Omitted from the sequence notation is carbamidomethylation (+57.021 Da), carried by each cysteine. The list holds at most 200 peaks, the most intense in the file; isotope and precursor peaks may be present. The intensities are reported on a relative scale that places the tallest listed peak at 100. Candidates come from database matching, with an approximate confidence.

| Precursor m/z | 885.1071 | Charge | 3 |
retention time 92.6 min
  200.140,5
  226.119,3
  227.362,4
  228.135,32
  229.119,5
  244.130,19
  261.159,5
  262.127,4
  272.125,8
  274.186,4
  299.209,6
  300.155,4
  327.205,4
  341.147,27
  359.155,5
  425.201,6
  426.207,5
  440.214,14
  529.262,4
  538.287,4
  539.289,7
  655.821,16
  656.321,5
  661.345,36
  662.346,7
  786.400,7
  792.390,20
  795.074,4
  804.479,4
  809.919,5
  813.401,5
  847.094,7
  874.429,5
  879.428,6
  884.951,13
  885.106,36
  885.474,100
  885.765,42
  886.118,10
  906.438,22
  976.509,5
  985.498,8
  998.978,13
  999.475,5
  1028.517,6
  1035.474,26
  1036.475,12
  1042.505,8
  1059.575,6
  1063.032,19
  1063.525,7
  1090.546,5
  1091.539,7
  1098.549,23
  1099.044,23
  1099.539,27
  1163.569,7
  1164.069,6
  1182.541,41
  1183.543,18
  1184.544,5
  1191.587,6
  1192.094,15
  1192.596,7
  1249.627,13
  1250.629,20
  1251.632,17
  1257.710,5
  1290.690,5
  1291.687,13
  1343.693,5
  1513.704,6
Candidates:
#1 DGVSVAKEIELSDKFENMGAQMVR, firm, 99%
Modified residues: none
Calculated monoisotopic mass: 2652.2887 Da
Matched intensity: 57%
Cleavages seen: 14 of 23
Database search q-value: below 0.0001
Source protein: Chaperonin GroEL (groEL1, A1B877)
Position in protein: 52-75
Protein's organism: Paracoccus denitrificans
Stretches of unproven order: D1-V3, I9-E10, L11-D13, G19-M22, V23-R24
Fragment assignments:
m/z 200.140: AK internal
m/z 244.130: a3
m/z 272.125: b3
m/z 274.186: y2
m/z 299.209: VAK internal
m/z 341.147: b4-H2O
m/z 359.155: b4
m/z 440.214: b5-H2O
m/z 529.262: b6
m/z 655.821: y11²⁺
m/z 656.321: y11²⁺ 13C
m/z 661.345: y6
m/z 662.346: y6 13C
m/z 786.400: b8
m/z 792.390: y7
m/z 809.919: b15²⁺
m/z 813.401: y14²⁺
m/z 874.429: b16²⁺
m/z 879.428: precursor-NH3³⁺
m/z 885.106: precursor³⁺
m/z 906.438: y8
m/z 998.978: y17²⁺
m/z 999.475: y17²⁺ 13C
m/z 1028.517: b10
m/z 1035.474: y9
m/z 1036.475: y9 13C
m/z 1063.032: y18²⁺
m/z 1063.525: y18²⁺ 13C
m/z 1098.549: y19²⁺
m/z 1099.044: y19²⁺ 13C
m/z 1099.539: y19²⁺ 13C2
m/z 1182.541: y10
m/z 1183.543: y10 13C
m/z 1184.544: y10 13C2
m/z 1191.587: y21²⁺
m/z 1192.094: y21²⁺ 13C
m/z 1192.596: y21²⁺ 13C2
m/z 1343.693: b13

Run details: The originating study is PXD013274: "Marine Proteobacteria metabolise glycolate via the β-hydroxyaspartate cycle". organism=Paracoccus denitrificans PD1222. Conditions of this sample: strain: PD1222; material: cells; time: mid-exponential phase; extract: SDS lysate, tryptic peptides (SP3). Proteolytic enzyme: trypsin. Acquisition was done on Q Exactive.